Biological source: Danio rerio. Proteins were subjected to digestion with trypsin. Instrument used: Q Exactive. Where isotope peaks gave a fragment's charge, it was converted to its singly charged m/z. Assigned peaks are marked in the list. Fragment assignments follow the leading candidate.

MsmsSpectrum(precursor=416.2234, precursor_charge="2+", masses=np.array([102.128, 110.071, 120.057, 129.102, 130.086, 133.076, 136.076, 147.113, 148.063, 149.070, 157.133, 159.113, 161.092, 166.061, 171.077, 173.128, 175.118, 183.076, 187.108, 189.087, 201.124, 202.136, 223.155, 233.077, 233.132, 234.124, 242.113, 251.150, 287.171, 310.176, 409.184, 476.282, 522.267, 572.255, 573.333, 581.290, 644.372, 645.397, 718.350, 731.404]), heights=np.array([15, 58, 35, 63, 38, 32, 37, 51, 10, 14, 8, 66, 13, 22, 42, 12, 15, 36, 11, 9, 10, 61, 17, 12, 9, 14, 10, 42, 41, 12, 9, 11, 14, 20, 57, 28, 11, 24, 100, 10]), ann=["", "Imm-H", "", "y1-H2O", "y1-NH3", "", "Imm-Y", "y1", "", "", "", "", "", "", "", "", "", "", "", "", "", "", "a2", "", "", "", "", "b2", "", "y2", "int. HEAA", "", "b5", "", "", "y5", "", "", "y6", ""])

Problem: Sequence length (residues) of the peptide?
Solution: Number of residues: 7.

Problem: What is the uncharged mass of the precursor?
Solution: 830.432 Da, the result of (m/z minus 1.00728) times 2.

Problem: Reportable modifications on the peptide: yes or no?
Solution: No, none.

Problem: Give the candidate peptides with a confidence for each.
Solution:
1) LHEAAYK	strong

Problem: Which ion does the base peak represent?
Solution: The peak at m/z 718.350 comes from y6, that is, the last 6 residues (HEAAYK), charge 1+.

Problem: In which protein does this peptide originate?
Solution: Ubiquinol-cytochrome c reductase core protein 2a (uqcrc2a, F1QJE0), residues 184 to 190.

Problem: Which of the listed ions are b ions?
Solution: b2 and b5.

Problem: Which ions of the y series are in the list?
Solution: y1, y2, y5 and y6.